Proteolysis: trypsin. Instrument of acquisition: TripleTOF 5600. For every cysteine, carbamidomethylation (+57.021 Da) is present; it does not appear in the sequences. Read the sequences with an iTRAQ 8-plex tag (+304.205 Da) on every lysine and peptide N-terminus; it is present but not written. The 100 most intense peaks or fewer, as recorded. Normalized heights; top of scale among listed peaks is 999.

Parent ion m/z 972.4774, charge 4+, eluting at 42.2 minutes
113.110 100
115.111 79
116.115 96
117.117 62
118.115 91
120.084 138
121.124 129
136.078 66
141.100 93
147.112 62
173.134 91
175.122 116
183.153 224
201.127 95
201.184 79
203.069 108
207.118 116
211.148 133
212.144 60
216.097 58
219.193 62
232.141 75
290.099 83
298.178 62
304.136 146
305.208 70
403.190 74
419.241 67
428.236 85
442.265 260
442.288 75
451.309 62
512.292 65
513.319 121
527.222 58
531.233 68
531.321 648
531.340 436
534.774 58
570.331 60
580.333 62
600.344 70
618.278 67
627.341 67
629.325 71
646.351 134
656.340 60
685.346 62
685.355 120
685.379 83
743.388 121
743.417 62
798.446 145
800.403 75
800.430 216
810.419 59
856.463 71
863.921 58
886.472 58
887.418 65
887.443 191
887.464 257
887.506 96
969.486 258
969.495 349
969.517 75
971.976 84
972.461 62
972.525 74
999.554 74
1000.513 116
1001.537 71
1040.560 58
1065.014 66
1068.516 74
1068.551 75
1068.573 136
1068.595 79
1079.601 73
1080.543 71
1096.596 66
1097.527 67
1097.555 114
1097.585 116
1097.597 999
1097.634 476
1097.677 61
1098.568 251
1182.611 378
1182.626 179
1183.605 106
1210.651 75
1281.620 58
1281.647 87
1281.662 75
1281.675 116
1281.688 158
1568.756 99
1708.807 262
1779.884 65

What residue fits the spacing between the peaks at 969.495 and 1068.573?
Here the gap is 99.078, a match for valine (V) with its residue mass of 99.068.

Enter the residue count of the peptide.
The peptide is 36 residues long.

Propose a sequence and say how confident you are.
HAGDLGNVNVGDDGTVSFSISDSQIPLSGPN[Deamidated]SIVGR
How sure: 0.98

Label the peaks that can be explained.
1097.597 (y11); 531.321 (y5); 1182.611 (b9); 969.495 (b7); 1708.807 (b15-H2O); 442.265 (b1); 887.464 (y9); 800.430 (y8); 1281.688 (b10); 798.446 (b5); 1068.573 (b8); 646.351 (y6); 513.319 (b2); 685.355 (b4); 175.122 (y1); 1183.605 (b9 iso1); 113.110 (tag reporter); 1568.756 (b13); 116.115 (tag reporter); 118.115 (tag reporter); 428.236 (b6^2); 290.099 (SDS internal); 115.111 (tag reporter); 232.141 (y2); 1079.601 (y11-H2O); 629.325 (y6-NH3); 1065.014 (b19-H2O^2); 117.117 (tag reporter); 743.417 (y7); 298.178 (PLS internal); 570.331 (b3); 216.097 (SQ internal); 863.921 (b15^2)

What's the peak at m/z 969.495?
Ion b7 is the peak at m/z 969.495: the first 7 residues (HAGDLGN), charge 1+.

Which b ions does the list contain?
b1, b2, b3, b4, b5, b6, b7, b8, b9, b10, b13 and b15.